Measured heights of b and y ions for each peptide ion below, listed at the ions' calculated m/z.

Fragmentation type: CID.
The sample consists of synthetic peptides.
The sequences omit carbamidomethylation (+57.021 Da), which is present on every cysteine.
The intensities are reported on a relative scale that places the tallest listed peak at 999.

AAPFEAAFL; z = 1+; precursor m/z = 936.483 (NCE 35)
516.245 | 70 <b5>
550.287 | 20 <y5>
587.282 | 100 <b6>
658.320 | 390 <b7>
794.408 | 340 <y7>
805.388 | 999 <b8>

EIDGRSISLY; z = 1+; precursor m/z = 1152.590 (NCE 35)
571.283 | 40 <b5>
658.315 | 10 <b6>
738.414 | 10 <y6>
771.400 | 10 <b7>
795.436 | 999 <y7>
858.432 | 30 <b8>
910.463 | 30 <y8>
971.516 | 130 <b9>
1023.547 | 100 <y9>

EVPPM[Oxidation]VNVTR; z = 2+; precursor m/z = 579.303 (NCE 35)
465.247 | 999 <y8 2+>
489.278 | 10 <y4>
570.259 | 70 <b5>
832.435 | 10 <y7>
929.487 | 30 <y8>